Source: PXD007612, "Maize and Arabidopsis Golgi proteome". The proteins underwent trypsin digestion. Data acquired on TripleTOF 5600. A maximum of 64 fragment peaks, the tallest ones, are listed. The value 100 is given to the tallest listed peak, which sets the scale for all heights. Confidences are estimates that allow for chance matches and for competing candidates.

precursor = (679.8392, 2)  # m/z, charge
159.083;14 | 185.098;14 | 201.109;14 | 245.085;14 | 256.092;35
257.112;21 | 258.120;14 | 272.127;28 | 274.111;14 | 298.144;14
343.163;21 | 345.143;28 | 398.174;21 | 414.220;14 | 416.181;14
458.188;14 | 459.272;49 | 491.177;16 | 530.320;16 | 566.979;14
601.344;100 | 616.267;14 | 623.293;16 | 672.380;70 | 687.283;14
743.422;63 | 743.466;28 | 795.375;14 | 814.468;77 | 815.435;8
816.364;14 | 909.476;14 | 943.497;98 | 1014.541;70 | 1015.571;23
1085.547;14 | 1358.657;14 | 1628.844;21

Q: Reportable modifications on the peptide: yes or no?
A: Nope.

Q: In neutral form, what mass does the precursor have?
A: 1357.664 Da, calculated as (m/z − 1.00728) × 2.

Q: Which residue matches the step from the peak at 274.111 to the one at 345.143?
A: The distance between the peaks is 71.032, which fits the residue mass of alanine (A), 71.037.

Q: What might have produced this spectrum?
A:
- DSAAAEAAAAAVANR, confident

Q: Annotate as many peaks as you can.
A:
y4: 459.272
y5: 530.320
y6: 601.344
y7: 672.380
y8: 743.422
y9: 814.468
y10: 943.497
y11: 1014.541
y12: 1085.547
b3: 274.111
b4: 345.143
b5: 416.181
b7: 616.267
b8: 687.283
y2-NH3: 272.127
y3-NH3: 343.163
b3-H2O: 256.092
b5-H2O: 398.174

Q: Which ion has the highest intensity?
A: The peak at m/z 601.344 is the ion y6, which here means the last 6 residues (AAVANR), charge 1+.

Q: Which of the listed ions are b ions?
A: b3, b4, b5, b7 and b8.